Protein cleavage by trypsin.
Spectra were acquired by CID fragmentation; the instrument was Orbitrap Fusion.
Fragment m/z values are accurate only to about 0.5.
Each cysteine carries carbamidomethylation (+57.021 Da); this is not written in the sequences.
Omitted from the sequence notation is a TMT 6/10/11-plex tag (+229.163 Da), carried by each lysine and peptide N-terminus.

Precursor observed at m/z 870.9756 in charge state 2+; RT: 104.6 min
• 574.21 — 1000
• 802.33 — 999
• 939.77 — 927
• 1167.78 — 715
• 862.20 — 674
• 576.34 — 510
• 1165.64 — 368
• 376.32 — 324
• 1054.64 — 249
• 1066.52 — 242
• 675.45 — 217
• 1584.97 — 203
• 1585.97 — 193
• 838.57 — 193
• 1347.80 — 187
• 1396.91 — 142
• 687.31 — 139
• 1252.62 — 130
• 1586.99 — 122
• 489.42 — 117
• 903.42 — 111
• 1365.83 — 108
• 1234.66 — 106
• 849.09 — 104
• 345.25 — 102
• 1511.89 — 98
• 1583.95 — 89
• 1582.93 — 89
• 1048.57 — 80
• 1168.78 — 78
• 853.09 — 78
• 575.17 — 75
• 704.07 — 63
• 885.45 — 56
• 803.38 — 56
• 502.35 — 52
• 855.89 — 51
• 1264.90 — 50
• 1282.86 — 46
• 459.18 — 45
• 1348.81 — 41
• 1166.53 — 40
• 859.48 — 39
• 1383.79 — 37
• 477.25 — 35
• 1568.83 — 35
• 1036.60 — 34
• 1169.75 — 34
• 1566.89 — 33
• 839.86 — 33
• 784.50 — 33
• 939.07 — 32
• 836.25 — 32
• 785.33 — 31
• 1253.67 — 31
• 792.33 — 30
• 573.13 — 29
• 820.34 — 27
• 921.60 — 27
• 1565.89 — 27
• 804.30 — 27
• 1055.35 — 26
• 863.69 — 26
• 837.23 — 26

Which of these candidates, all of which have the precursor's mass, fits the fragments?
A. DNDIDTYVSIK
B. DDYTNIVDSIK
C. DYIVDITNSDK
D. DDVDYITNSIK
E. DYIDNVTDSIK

Answer: A
b and y ions that find a matching peak: 20 for A, 10 for B, 4 for C, 9 for D and 9 for E.

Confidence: 99%
Peaks accounted for:
345.25,b1+
376.32,y1+
459.18,b2+
489.42,y2+
574.21,b3+
575.17,b3+ isotope
576.34,y3+
675.45,y4+
687.31,b4+
784.50,b5-H2O+
802.33,b5+
803.38,b5+ isotope
838.57,y5+
862.20,prec-H2O++
885.45,b6-H2O+
903.42,b6+
921.60,y6-H2O+
939.77,y6+
1036.60,y7-H2O+
1048.57,b7-H2O+
1054.64,y7+
1066.52,b7+
1165.64,b8+
1166.53,b8+ isotope
1167.78,y8+
1168.78,y8+ isotope
1234.66,b9-H2O+
1252.62,b9+
1253.67,b9+ isotope
1282.86,y9+
1347.80,b10-H2O+
1365.83,b10+
1396.91,y10+